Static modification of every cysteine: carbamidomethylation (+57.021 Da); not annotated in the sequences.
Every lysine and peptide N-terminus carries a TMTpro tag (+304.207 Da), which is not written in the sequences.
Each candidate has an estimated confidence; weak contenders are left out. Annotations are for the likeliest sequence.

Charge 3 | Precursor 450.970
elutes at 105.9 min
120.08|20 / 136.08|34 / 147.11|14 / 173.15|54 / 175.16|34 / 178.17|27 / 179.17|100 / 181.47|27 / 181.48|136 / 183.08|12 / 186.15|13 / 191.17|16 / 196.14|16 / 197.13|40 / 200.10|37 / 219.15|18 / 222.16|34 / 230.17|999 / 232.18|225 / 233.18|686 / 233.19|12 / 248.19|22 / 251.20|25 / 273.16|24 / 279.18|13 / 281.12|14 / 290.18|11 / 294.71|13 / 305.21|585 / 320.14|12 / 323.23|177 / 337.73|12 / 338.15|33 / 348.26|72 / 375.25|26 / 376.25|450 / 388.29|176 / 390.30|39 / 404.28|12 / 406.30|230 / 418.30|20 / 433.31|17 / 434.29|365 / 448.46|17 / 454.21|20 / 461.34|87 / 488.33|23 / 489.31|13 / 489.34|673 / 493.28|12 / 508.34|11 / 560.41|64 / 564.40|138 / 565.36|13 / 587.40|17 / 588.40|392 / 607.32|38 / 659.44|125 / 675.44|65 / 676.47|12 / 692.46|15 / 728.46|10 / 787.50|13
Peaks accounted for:
ion	m/z
y(2) +LK	564.40
y(3) +Q	692.46
y(6)^2+ +LVA	488.33
b(1) +A	376.25
b(2) +L	489.34
b(3) +V	588.40
b(4) +A	659.44
b(5) +Q	787.50
y(1)-18	433.31
y(1)-17	434.29
y(3)-17	675.44
a(1)	348.26
a(2)	461.34
a(3)	560.41
intact tag	305.21
Matches:
1) ALVAQLK - 90%
Formula: C50[13C]14H113N11[15N]4O15
Bond coverage: 5 of 6
Neutral mass: 1349.888 Da
Stretches of unproven order: L6-K7

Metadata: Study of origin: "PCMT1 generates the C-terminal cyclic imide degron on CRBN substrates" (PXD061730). Species listed for the study: Homo sapiens and Mus musculus. Recorded for this sample: run type: fraction series; material: hippocampus; tmt channels: wild type and Crbn knockout mice (4 each); fraction: 7. The proteins were cleaved with trypsin. The instrument in this experiment was Orbitrap Eclipse; ions were fragmented by HCD.